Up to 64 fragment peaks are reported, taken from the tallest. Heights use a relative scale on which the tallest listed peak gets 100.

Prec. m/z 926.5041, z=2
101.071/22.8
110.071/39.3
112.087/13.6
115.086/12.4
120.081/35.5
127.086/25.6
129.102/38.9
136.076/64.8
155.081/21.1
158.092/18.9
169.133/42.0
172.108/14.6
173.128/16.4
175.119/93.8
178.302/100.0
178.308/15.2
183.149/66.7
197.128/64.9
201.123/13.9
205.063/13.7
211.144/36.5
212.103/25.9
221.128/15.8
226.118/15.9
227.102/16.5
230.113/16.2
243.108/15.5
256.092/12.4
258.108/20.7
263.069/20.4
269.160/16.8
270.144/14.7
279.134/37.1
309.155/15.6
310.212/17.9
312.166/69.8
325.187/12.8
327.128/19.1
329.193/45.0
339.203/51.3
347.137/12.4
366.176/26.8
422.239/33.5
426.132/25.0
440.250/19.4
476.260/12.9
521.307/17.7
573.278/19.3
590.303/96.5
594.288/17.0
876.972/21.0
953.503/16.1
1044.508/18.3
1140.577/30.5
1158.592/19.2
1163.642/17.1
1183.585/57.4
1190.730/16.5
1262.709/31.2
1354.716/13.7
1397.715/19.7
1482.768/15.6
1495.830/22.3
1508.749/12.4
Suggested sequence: VPIQTLPERLDNFPGR
Match confidence: 0.90
Other contenders: none in contention
Modified residues: none; Elemental formula: C83H134N24O24; Precursor error: -3.6 ppm; Bond coverage: 7 of 15; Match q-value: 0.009; Observed mass: 1850.994 Da
Identified fragments: y5 = 590.303 | y1 = 175.119 | y3-NH3 = 312.166 | b2 = 197.128 | y10-NH3 = 1183.585 | internal PIQ = 339.203 | y3 = 329.193 | a2 = 169.133 | F immonium = 120.081 | b11 = 1262.709 | Q immonium = 101.071 | y15++ = 876.972 | y12-NH3 = 1397.715 | internal PIQT = 440.250 | y5-NH3 = 573.278 | y1-NH3 = 158.092 | b3 = 310.212 | b5-H2O = 521.307 | R-NH3 immonium = 112.087 | y4 = 476.260

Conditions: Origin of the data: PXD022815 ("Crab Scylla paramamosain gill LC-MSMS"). Sampled organism(s): Scylla paramamosain. Proteins were proteolysed with trypsin. Acquisition details: instrument Orbitrap Fusion Lumos, fragmentation HCD.